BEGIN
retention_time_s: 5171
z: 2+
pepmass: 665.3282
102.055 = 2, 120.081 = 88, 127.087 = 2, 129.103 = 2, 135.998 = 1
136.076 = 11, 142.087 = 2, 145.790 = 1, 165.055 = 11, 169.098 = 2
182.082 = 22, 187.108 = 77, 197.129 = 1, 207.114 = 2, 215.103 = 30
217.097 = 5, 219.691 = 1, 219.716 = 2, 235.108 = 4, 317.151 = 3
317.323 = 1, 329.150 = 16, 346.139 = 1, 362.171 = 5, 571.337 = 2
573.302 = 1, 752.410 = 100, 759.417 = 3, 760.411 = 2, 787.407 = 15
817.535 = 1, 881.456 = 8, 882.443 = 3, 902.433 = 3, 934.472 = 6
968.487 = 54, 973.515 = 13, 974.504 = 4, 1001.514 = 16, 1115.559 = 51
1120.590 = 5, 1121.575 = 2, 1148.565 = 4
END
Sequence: DVFSEPRAVFY (high, 99%)
Chemical formula: C63H88N14O18
Matched intensity: 88%
Bond coverage: 7 of 10
Assignments:
102.055 → E immonium
120.081 → F immonium
136.076 → Y immonium
182.082 → y1
187.108 → a2
207.114 → internal FS-28
215.103 → b2
217.097 → internal FS-18
235.108 → internal FS
329.150 → y2
362.171 → b3
571.337 → internal PRAVF
752.410 → y6
881.456 → y7
902.433 → b8
968.487 → y8
973.515 → a9
1001.514 → b9
1115.559 → y9
1120.590 → a10
1148.565 → b10

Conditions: Material from Homo sapiens was analysed. The study maps the MHC class I immunopeptidome of human melanoma to identify tumor antigens for immunotherapy. HLA class I-bound peptides were immunopurified and sequenced by LC-MS/MS, and the peptides were identified against sample-specific databases built from RNA-sequencing. The deposited runs come from several melanoma samples (cell lines or tumor tissues), each injected once or twice, with no treatment groups. Sample details: extract: MHC class I immunoprecipitated peptides. Note that the peptides were measured with no protease digestion. MS instrument: orbitrap.